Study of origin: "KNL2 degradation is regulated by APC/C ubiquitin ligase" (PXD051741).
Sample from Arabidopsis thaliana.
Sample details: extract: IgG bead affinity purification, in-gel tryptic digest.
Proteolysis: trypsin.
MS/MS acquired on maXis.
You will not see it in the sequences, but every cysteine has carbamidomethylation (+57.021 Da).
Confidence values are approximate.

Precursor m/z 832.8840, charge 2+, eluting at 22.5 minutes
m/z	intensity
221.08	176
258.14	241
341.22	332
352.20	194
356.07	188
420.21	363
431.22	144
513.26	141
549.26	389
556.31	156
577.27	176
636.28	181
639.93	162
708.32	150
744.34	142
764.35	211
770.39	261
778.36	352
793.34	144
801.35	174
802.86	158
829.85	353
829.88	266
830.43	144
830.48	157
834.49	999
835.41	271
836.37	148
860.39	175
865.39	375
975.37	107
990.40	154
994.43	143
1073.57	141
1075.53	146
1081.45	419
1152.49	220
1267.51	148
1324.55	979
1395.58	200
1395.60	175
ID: VAVAGDASESAASESGEK (99%)
Calculated mass: 1663.7537 Da
Mass error: -0.1 ppm
Explained intensity: 44%
Cleavages seen: 11 of 17
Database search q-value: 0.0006
Precursor neutral mass: 1663.753 Da
Residues the ladder does not order: V1-V3, S15-K18
Marked peaks:
258.14,y2-H2O
341.22,b4
420.21,y4
513.26,b6
549.26,y5
636.28,y6
778.36,y8
865.39,y9
994.43,y10
1081.45,y11
1152.49,y12
1267.51,y13
1324.55,y14
1395.58,y15